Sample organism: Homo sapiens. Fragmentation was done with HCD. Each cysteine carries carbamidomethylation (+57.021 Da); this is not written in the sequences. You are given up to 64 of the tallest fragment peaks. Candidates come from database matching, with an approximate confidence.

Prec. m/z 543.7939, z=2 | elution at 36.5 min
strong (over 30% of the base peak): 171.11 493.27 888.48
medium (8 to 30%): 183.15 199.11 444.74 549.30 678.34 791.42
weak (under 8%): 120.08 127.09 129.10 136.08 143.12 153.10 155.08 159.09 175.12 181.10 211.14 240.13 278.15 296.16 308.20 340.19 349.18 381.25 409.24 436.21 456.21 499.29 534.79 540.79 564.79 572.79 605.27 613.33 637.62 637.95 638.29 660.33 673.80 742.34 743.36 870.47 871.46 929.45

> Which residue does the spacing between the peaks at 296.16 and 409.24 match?
Spacing 113.08 -> leucine or isoleucine (L/I), residue mass 113.08.

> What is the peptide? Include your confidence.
{"TPPIEISSSR": 0.99}

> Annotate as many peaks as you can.
a2+ = 171.11, y1+ = 175.12, b2-H2O+ = 181.10, int. PI-CO = 183.15, b2+ = 199.11, int. PI = 211.14, b3-H2O+ = 278.15, b3+ = 296.16, int. PPI = 308.20, int. PIE = 340.19, y3+ = 349.18, a4+ = 381.25, b4+ = 409.24, y4+ = 436.21, y8++ = 444.74, y9++ = 493.27, precursor-H2O++ = 534.79, y5+ = 549.30, y6-H2O+ = 660.33, y6+ = 678.34, y7+ = 791.42, y8-H2O+ = 870.47, y8-NH3+ = 871.46, y8+ = 888.48

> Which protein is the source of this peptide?
Vasculin-like protein 1 (GPBP1L1, Q9HC44), residues 301 to 310.

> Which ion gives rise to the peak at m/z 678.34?
The ion y6+ accounts for m/z 678.34: the last 6 residues (EISSSR), charge 1+.

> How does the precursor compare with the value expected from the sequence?
Against the calculated m/z of 543.7931, the error is +1.4 ppm.